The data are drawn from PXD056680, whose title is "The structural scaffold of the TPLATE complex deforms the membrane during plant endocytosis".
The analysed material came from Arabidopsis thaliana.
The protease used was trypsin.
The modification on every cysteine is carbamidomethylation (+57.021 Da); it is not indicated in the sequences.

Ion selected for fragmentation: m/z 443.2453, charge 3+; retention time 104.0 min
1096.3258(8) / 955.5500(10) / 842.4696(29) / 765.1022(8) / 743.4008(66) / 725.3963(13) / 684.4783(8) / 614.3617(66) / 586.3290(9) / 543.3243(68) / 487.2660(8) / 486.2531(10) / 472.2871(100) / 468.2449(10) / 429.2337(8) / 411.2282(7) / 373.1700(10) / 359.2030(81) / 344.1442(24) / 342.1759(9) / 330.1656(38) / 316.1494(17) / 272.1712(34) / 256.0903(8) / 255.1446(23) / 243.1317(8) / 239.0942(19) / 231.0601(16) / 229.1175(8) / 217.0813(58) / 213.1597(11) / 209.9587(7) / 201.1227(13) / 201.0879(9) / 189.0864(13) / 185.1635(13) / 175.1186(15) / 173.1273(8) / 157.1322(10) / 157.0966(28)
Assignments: y1 175.1186, y2 272.1712, y3 359.2030, y4 472.2871, y5 543.3243, y6 614.3617, y7 743.4008, y8 842.4696, y9 955.5500, b2 157.0966, b4 373.1700, b5 486.2531, y2-NH3 255.1446, y3-NH3 342.1759, y7-H2O 725.3963, b5-H2O 468.2449, int(LS-CO) 173.1273, int(LV-CO) 185.1635, int(SE-CO) 189.0864, int(EA) 201.0879, int(LS) 201.1227, int(LV) 213.1597, int(SE) 217.0813, int(VE) 229.1175, int(EL) 243.1317, int(VSE) 316.1494, int(SEL) 330.1656, int(VSEL) 429.2337
Matches:
- GVSELVEAALSPR | 99%
Formula: C57H98N16O20 | Calculated monoisotopic mass: 1326.7143 Da | Precursor mass error: -0.2 ppm | Matched intensity: 86% | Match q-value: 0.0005 | Precursor neutral mass: 1326.714 Da